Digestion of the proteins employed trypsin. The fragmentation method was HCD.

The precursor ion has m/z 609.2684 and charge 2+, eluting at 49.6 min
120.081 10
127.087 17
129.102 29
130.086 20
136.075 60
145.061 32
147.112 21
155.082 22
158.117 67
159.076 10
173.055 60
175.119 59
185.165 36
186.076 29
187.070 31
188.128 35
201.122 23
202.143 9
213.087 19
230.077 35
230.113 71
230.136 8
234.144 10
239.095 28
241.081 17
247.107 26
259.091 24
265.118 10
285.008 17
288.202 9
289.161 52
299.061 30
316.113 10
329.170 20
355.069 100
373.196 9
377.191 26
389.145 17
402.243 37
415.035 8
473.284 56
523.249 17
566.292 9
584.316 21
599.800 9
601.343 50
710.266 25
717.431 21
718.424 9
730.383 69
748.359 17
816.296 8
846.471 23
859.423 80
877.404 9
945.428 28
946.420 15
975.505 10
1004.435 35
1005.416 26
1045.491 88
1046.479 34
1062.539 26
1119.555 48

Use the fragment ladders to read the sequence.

Converting the precursor at m/z 609.2684 (2+) to neutral mass gives 1216.522 Da.

y ladder as read from the C-terminus, with water plus a proton (19.018) as the base:
y1 175.119: +156.101 = R
y2 289.161: +114.042 = N
y3 402.243: +113.082 = L/I
y4 473.284: +71.041 = A
y5 601.343: +128.059 = Q
y6 730.383: +129.040 = E
y7 859.423: +129.040 = E
y ion 1045.491: +186.068 = a gap that could be W, or A + D, or E + G
Whole peptide (MH+) minus the last y ion: 172.04 = a gap that could be D + G

b series, read from the N-terminus, starting from a proton (1.007):
b ion 173.055: +172.048 = a gap that could be D + G
b ion 230.077: +57.022 = G
b ion 816.296: +586.219 = a gap, left open
How far from the last b ion to MH+ minus water? 383.22 = a gap, left open

Across the two ladders, b 230.077 to the complement of y 859.423: 129.04 = E

The steps fix [gap 172.048]GEEEQALNR, where a mass stands for residues that they leave open. Leu and Ile weigh the same, so both are written L.

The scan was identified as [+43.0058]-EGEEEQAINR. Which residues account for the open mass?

[+43.0058]-E weighs 172.048, for the gap of 172.048.
The peptide's calculated mass is 1216.532 Da.

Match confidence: 0.99
Peak annotations: 175.119 y1+ | 289.161 y2+ | 402.243 y3+ | 473.284 y4+ | 601.343 y5+ | 730.383 y6+ | 859.423 y7+ | 1045.491 y9+ | 523.249 y9++ | 173.055 b1+ | 230.077 b2+ | 816.296 b7+ | 584.316 y5-NH3+ | 145.061 a1+ | 316.113 GEE internal